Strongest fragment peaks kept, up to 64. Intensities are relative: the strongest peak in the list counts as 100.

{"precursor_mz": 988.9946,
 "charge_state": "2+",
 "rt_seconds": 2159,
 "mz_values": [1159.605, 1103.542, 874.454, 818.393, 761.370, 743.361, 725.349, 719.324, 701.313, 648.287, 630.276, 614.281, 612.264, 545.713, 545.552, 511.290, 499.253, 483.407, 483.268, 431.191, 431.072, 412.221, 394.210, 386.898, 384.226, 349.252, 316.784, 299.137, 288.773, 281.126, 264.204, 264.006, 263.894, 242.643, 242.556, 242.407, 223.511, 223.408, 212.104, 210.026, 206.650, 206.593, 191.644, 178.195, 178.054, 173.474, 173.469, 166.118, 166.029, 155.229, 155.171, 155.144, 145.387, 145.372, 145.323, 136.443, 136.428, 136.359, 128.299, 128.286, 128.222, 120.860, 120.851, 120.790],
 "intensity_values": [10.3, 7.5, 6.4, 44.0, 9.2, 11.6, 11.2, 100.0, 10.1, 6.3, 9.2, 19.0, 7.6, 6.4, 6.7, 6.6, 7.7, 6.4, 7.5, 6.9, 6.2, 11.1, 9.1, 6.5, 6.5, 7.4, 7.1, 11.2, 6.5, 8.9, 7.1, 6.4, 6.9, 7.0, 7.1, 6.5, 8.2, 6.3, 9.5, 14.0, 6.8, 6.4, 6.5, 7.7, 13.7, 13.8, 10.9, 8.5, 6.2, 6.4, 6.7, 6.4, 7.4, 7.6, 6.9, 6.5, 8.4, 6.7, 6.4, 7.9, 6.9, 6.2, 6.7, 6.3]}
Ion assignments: 719.32 = y7+, 818.39 = y8+, 614.28 = internal-PNSLSD, 743.36 = b8-H2O+, 299.14 = internal-PNS, 412.22 = internal-PNSL, 1159.61 = b11+, 701.31 = y7-H2O+, 630.28 = b7-H2O+, 761.37 = b8+, 281.13 = internal-PNS-H2O, 499.25 = internal-PNSLS, 1103.54 = y10+, 874.45 = b9+, 648.29 = b7+
Interpretation: ISSTDGSLIWVVPNSLSDS (confidence 90%)
Elemental formula: C86H137N21O32
Calculated monoisotopic mass: 1975.9739 Da
Error: +0.4 ppm
Bond coverage: 5 of 18
Protein: S-layer protein (KsCSTR_09970, A0A6G7GLF5)
Protein positions: 590-608
Organism: Kuenenia stuttgartiensis
Observed mass: 1975.975 Da
Residues the ladder does not order: I1-S7, W10-V11, P13-S19

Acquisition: The sample comes from Candidatus Kuenenia stuttgartensis. The sample: run type: fraction series; strain: CSTR1; material: cell extract; extract: size exclusion fraction F3 (0.5 mL); fraction: F3. Cleavage enzyme: trypsin. Mass spectrometer: Orbitrap Fusion. Fragmentation method: HCD.